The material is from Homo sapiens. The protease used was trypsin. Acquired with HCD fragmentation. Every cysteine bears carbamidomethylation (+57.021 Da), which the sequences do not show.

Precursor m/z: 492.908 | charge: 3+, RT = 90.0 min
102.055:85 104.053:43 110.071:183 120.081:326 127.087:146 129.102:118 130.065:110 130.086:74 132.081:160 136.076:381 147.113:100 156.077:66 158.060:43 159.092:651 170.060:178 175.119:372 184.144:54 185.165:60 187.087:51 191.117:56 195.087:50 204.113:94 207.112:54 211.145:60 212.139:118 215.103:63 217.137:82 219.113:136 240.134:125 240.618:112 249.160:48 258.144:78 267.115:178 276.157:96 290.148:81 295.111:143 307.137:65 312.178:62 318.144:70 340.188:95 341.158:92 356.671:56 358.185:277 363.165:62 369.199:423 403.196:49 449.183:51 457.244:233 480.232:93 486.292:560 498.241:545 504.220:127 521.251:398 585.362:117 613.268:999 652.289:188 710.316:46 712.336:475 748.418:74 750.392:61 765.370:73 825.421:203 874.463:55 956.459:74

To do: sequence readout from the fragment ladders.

With m/z 492.908 and charge 3+, the precursor has a neutral mass of 1475.702 Da.

The y series goes from the C-terminus, and its starting value is water plus a proton (19.018):
y1 175.119: +156.101 = R
y2 312.178: +137.059 = H
y3 369.199: +57.021 = G
y4 498.241: +129.042 = E
y5 613.268: +115.027 = D
y6 712.336: +99.068 = V
y7 825.421: +113.085 = L/I
y8 956.459: +131.038 = M
Final y -> MH+: 520.25 = residues not identified by this step

Reading the b ions from the N-terminus, with a proton (1.007) as the start:
b 358.185: +357.178 = residues not identified by this step
b 521.251: +163.066 = Y
b 652.289: +131.038 = M
b 765.370: +113.081 = L/I

That gives {357.178}YMLVDEGHR; these steps do not settle the rest. L stands for leucine or isoleucine, which have the same mass.

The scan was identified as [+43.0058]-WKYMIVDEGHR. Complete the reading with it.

The gap of 357.178 is [+43.0058]-WK, calculated 357.180.
The peptide's calculated mass is 1475.698 Da.

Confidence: very high
Peak annotations: y1 +R 175.119; y2 +H 312.178; y3 +G 369.199; y4 +E 498.241; y5 +D 613.268; y5^2 307.137; y6 +V 712.336; y6^2 356.671; y7 +I 825.421; y8 +M 956.459; b2 +[+43.0058]-WK 358.185; b3 +Y 521.251; b4 +M 652.289; b5 +I 765.370; y4-18 480.232; y4-18^2 240.618; b2-17 341.158; b3-17 504.220; internal GH 195.087; internal VD 215.103; internal YM-28 267.115; internal YM 295.111; imm(E) 102.055; imm(M) 104.053; imm(H) 110.071; imm(Y) 136.076; imm(W) 159.092